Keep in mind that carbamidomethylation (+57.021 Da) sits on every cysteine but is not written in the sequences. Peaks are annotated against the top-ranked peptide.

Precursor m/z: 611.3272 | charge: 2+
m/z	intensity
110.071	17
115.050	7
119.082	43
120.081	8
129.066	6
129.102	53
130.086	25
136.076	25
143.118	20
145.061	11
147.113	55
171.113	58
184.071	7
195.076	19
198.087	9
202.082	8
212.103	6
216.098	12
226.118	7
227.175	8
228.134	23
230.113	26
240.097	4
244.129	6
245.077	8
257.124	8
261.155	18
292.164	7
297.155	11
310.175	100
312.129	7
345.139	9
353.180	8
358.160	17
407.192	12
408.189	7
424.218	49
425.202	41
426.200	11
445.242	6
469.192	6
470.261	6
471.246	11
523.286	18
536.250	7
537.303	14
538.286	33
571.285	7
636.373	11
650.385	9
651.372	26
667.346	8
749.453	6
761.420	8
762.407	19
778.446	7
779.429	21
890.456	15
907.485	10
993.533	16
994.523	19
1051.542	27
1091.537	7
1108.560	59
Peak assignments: 147.113 (y(1)+ +K); 310.175 (y(2)+ +Y); 425.202 (y(3)+ +N(+0.98)); 538.286 (y(4)+ +L); 651.372 (y(5)+ +L); 779.429 (y(6)+ +Q); 907.485 (y(7)+ +Q); 994.523 (y(8)+ +S); 1051.542 (y(9)+ +G); 1108.560 (y(10)+ +G); 171.113 (b(2)+ +LG); 228.134 (b(3)+ +G); 571.285 (b(6)+ +SQQ); 129.102 (y(1)-H2O+); 130.086 (y(1)-NH3+); 292.164 (y(2)-H2O+); 407.192 (y(3)-H2O+); 762.407 (y(6)-NH3+); 890.456 (y(7)-NH3+); 1091.537 (y(10)-NH3+); 297.155 (b(4)-H2O+); 426.200 (b(5)-NH3+); 667.346 (b(7)-NH3+); 143.118 (a(2)+); 115.050 (internal GG); 145.061 (internal GS); 184.071 (internal GGS-H2O); 198.087 (internal SQ-H2O); 202.082 (internal GGS); 216.098 (internal SQ); 227.175 (internal LL); 257.124 (internal QQ); 470.261 (internal QLLN(+0.98)); 136.076 (imm Y)
Best candidate: LGGSQQLLN(+0.98)YK, near certain
Molecular formula: C54H88N14O18
Calculated monoisotopic mass: 1220.6401 Da
Cleavages seen: 10 of 10
From protein: Semenogelin-2 (SEMG2, Q02383)
Protein positions: 100-110
Species: Homo sapiens
Precursor neutral mass: 1220.640 Da
Residues whose order the peaks leave open: none

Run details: The sample was prepared from Homo sapiens. Experimental condition: material: seminal plasma. These are HCD spectra.